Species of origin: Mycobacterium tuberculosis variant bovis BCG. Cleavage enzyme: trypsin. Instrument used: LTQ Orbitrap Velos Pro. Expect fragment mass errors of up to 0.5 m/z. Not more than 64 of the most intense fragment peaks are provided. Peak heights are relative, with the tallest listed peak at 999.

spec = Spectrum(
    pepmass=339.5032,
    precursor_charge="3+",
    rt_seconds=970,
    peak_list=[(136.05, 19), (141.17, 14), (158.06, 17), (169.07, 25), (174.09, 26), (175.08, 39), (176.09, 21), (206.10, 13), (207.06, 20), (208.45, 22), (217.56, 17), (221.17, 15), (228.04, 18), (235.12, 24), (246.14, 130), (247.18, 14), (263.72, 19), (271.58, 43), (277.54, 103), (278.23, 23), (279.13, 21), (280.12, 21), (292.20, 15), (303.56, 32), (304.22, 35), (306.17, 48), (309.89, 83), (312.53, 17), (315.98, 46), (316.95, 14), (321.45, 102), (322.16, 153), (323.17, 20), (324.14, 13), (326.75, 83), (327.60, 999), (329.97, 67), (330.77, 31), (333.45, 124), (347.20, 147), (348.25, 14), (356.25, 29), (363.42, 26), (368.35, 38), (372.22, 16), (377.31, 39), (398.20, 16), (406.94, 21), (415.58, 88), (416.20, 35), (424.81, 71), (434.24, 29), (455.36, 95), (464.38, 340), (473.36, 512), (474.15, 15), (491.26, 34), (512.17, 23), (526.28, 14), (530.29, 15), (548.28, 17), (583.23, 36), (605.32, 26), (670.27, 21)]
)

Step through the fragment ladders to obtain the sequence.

With m/z 339.5032 and charge 3+, the precursor has a neutral mass of 1015.488 Da.

From the C-terminus, the y series, with water plus one proton (19.018) as its origin:
y1 175.08: +156.06 = R
y2 246.14: +71.06 = A
y3 347.20: +101.06 = T
y4 434.24: +87.04 = S
y5 491.26: +57.02 = G
Subtracting the last y ion from MH+: 525.24 = a gap (residues unknown)

Starting from a proton (1.007), the b series reads from the N-terminus:
b2 169.07: +168.06 = perhaps A + P (order unknown)
b3 306.17: +137.10 = H
b 583.23: +277.06 = perhaps N + Y (order unknown)
b 670.27: +87.04 = S
From the final b ion to the full peptide (MH+, water subtracted): 328.21 = a gap (residues unknown)

The complement of y 491.26 lies 220.07 from b 306.17: perhaps G + Y (order unknown)

The steps fix (168.06 Da)H(220.07 Da)GSTAR, where a mass stands for residues that they leave open.

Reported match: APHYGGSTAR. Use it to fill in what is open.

168.06 Da is AP, whose residues add up to 168.090.
220.07 Da is YG, whose residues add up to 220.085.
Its calculated mass is 1015.484 Da, and the precursor gives 1015.488.

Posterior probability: 99%
Peaks accounted for: b2 = 169.07; y1 = 175.08; b4^2 = 235.12; y2 = 246.14; a3 = 278.23; b3 = 306.17; b7-18^2 = 326.75; parent-18^3 = 333.45; y3 = 347.20; y7^2 = 356.25; y8^2 = 424.81; y4 = 434.24; y9-18^2 = 464.38; y9^2 = 473.36; y5 = 491.26; b6 = 583.23; b7 = 670.27